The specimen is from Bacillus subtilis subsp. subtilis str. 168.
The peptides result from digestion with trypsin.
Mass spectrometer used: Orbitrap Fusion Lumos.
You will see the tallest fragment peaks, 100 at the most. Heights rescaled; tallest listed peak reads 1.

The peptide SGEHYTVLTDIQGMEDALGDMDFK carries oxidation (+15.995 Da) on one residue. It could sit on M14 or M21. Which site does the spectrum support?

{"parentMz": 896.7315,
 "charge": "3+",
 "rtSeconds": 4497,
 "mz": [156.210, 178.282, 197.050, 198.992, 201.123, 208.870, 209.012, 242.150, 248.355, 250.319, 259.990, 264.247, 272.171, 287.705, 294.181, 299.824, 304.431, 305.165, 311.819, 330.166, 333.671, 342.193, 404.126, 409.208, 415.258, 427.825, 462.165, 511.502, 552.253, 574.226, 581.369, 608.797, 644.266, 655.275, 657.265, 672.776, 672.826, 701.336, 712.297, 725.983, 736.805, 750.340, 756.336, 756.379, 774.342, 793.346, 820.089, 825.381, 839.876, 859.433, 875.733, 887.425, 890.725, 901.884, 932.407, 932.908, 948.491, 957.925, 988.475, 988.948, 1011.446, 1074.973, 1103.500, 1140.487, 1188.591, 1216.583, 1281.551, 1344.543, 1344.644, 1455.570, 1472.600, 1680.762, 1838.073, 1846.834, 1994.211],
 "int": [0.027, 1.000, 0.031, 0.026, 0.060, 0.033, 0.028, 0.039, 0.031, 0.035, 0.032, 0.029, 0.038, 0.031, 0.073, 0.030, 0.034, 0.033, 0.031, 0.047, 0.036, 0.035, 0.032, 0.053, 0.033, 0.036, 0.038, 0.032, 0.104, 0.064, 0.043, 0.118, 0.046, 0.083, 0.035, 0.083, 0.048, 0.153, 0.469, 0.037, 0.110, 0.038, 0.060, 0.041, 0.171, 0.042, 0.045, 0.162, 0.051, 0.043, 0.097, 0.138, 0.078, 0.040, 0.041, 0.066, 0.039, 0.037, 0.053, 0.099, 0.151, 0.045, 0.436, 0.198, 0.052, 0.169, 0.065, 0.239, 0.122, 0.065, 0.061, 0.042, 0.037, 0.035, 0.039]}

Checked against y6 at 712.297, y7 at 825.381 and y9 at 1011.446: M14 fits, no fit for M21. The site is M14: SGEHYTVLTDIQGM(+15.99)EDALGDMDFK.

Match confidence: 99%
Fragment ions:
* 201.123 = int(TV)
* 242.150 = int(IQ)
* 294.181 = y2
* 330.166 = int(LTD)
* 409.208 = y3
* 415.258 = int(TVLT)
* 462.165 = int(QGM(+15.99)E)
* 552.253 = b10^2+
* 574.226 = b5
* 608.797 = b11^2+
* 644.266 = y11^2+
* 655.275 = y5
* 657.265 = b6-18
* 672.776 = y12^2+
* 672.826 = b12^2+
* 701.336 = b13^2+
* 712.297 = y6
* 736.805 = y13^2+
* 756.336 = b7-18
* 774.342 = b7
* 793.346 = y14^2+
* 825.381 = y7
* 859.433 = a8
* 887.425 = b8
* 890.725 = prec-18^3+
* 932.407 = b17^2+
* 932.908 = b17^2+ 13C
* 957.925 = y17^2+
* 988.475 = b9
* 988.948 = b18^2+
* 1011.446 = y9
* 1074.973 = b20^2+
* 1103.500 = b10
* 1140.487 = y10
* 1188.591 = a11
* 1216.583 = b11
* 1344.543 = y12
* 1344.644 = b12
* 1455.570 = y13-17
* 1472.600 = y13